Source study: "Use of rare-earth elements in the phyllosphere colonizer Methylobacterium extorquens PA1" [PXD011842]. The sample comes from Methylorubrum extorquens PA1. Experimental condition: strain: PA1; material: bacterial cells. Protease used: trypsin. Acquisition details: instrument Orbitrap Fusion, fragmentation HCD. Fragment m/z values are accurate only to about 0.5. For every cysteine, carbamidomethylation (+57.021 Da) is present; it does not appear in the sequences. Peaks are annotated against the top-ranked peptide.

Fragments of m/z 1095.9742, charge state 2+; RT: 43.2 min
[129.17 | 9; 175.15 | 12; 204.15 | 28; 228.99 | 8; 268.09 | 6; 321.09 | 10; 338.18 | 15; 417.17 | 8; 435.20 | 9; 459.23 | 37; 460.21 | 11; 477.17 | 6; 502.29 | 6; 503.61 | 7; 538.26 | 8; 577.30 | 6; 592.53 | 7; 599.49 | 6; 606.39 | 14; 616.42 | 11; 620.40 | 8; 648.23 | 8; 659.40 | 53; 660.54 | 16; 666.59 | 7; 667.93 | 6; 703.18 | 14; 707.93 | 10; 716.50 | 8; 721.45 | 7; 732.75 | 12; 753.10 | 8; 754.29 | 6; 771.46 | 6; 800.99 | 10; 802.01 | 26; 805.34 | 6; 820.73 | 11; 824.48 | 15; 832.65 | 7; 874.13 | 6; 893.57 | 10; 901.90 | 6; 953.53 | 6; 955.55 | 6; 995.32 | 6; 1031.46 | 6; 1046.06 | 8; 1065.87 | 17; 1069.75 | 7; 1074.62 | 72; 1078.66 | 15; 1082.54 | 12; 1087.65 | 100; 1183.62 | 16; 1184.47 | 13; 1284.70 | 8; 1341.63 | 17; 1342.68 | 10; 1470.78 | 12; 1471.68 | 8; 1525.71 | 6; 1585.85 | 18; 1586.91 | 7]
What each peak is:
y1: 175.15
y2: 338.18
b4-18: 459.23
b4: 477.17
y4: 538.26
y10^2: 592.53
b5: 606.39
y5: 666.59
b6: 721.45
y7: 824.48
y8: 953.53
y18^2: 1046.06
y9: 1082.54
y10: 1183.62
y10 M+1: 1184.47
y11: 1284.70
y12: 1341.63
y12 M+1: 1342.68
y13: 1470.78
y13 M+1: 1471.68
b14: 1525.71
y14: 1585.85
y14 M+1: 1586.91
Hits: {"[Carbamyl]-GKTFEDEGTTEEASQAEYR": "70%", "GK[Carbamyl]TFEDEGTTEEASQAEYR": "15%"}
Same sequence; the site is what is uncertain.
Protein match: Trigger factor (tig, A9W5F4); Protein positions: 336-354; Protein's organism: Methylorubrum extorquens; Precursor neutral mass: 2189.934 Da